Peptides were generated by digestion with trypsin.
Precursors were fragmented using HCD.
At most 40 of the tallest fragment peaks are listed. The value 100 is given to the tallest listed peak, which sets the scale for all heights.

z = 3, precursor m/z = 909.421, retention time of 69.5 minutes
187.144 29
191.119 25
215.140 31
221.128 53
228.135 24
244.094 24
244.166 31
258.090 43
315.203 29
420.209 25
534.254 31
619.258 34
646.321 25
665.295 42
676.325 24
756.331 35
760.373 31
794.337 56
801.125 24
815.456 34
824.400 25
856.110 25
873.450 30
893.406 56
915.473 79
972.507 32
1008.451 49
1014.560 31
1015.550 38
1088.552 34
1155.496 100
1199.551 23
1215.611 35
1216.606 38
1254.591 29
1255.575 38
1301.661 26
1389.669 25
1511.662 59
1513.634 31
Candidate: AFGAGLEGGIVNEPC(+57.02)VFDVEMNGESK [0.90]
Modified residues: carbamidomethylation on C15
Calculated monoisotopic mass: 2725.2364 Da
Bonds covered: 12 of 25
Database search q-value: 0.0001
Matched peaks: 191.119: a2; 228.135: GGI internal; 244.094: NE internal; 258.090: PC(+57.02) internal; 420.209: y4; 534.254: y5; 619.258: PC(+57.02)VFD internal; 646.321: b7; 665.295: y6; 756.331: y13^2; 760.373: b9; 794.337: y7; 873.450: b10; 893.406: y8; 972.507: b11; 1155.496: y10; 1215.611: b13; 1216.606: b13 isotope; 1254.591: y11; 1511.662: y13